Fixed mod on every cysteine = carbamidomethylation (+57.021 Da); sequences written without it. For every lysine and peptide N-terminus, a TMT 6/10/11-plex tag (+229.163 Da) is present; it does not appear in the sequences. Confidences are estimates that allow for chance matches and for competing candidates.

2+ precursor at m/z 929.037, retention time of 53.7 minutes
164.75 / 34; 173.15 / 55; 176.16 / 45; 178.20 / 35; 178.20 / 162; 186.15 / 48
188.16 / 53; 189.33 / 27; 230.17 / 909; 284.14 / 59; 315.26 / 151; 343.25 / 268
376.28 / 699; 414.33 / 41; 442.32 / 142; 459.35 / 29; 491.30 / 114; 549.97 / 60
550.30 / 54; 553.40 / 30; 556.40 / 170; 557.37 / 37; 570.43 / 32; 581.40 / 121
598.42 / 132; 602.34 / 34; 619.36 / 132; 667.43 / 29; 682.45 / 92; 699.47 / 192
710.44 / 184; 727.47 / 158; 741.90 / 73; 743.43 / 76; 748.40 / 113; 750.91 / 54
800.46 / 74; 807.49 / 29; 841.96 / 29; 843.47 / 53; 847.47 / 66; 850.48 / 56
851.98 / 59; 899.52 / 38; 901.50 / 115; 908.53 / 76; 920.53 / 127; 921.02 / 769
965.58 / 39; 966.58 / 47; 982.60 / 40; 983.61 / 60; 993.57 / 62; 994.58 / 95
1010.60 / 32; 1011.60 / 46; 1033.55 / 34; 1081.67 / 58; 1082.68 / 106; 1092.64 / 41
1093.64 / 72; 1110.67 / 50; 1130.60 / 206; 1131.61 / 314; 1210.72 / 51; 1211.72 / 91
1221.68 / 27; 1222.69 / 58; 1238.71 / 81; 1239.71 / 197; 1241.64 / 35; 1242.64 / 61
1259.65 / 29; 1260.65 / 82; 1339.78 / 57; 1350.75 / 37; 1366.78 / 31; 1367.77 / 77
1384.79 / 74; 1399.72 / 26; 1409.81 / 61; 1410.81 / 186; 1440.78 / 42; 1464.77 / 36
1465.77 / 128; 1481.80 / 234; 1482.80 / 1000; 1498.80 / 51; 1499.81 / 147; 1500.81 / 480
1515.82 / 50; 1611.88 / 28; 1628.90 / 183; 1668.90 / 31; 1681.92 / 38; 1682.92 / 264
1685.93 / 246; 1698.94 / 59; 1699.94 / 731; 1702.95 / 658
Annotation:
- y1, 376.28
- y2, 491.30
- y3, 619.36
- y4, 748.40
- y5, 847.47
- y6, 1033.55
- y7, 1130.60
- y8, 1259.65
- b1, 343.25
- b2, 442.32
- b3, 598.42
- b4, 727.47
- b6, 1010.60
- b8, 1238.71
- b9, 1366.78
- b10, 1481.80
- y3-NH3, 602.34
- y8-H2O, 1241.64
- b3-NH3, 581.40
- b4-NH3, 710.44
- b5-NH3, 807.49
- b6-NH3, 993.57
- b7-NH3, 1092.64
- b8-NH3, 1221.68
- b10-NH3, 1464.77
- a1, 315.26
- a2, 414.33
- a3, 570.43
- a4, 699.47
- a6, 982.60
- a8, 1210.72
- cleaved tag, 230.17
Match: IVREPWVEQDK 99%
Mods: only the fixed ones | Theoretical neutral mass: 1856.0562 Da | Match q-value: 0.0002 | Protein's organism: Mus musculus | Residues the ladder does not order: none

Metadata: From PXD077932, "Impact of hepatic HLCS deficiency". Sampled organism(s): Mus musculus. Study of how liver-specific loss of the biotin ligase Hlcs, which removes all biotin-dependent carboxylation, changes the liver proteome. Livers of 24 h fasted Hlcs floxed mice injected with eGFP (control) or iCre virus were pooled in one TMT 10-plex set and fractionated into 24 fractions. Recorded for this sample: run type: fraction series; material: liver; genotype: Hlcs floxed; time: 24 h fasted; tmt mix: eGFP-injected control and iCre-injected Hlcs liver knockout; fraction: 4. Digestion was done with trypsin. Mass spectrometer: Orbitrap Fusion Lumos. Fragmentation method: HCD.